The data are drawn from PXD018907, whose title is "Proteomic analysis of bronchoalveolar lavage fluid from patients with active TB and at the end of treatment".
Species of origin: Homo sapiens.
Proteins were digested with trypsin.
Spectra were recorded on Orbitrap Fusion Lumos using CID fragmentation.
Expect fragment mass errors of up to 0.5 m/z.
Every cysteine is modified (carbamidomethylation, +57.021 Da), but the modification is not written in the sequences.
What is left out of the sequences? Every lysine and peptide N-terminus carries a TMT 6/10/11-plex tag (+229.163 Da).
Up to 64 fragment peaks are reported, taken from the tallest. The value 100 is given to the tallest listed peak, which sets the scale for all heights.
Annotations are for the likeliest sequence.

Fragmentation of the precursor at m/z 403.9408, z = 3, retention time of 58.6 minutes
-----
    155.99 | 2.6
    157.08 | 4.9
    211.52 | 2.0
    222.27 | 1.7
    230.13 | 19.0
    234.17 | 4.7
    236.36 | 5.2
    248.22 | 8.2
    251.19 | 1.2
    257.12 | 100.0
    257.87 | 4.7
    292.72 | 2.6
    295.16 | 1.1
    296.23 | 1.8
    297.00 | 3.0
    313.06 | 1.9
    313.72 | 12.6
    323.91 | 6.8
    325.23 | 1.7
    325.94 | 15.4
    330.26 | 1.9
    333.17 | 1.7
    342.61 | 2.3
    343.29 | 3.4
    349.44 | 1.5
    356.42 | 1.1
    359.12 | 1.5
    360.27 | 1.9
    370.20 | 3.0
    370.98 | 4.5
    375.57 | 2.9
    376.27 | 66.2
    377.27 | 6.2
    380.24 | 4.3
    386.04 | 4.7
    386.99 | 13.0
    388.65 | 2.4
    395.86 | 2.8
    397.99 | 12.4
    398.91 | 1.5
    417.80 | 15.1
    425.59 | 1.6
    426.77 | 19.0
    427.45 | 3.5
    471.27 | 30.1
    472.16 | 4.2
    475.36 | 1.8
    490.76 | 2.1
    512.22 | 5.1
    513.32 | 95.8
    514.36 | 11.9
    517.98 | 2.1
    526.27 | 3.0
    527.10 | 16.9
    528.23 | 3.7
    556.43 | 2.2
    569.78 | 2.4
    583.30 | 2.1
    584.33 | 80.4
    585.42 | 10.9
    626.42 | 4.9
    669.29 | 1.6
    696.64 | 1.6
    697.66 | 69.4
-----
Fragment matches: {"292.72": "y3++", "313.72": "b4++", "376.27": "y1", "377.27": "y1 13C", "397.99": "precursor-H2O+++", "417.80": "b6++", "513.32": "y2 or b3", "584.33": "y3", "585.42": "y3 13C", "626.42": "b4"}
Shortlist:
#1 VIALAHK - 0.85
#2 none of these - 0.15
Elemental formula: C51[13C]8H102N12[15N]2O12
Calculated monoisotopic mass: 1208.8011 Da
From protein: Probable cation-transporting ATPase 13A5 (ATP13A5, Q4VNC0)
Protein positions: 657-663
Taxon: Homo sapiens
Order not shown by the fragments: V1-L4, A5-H6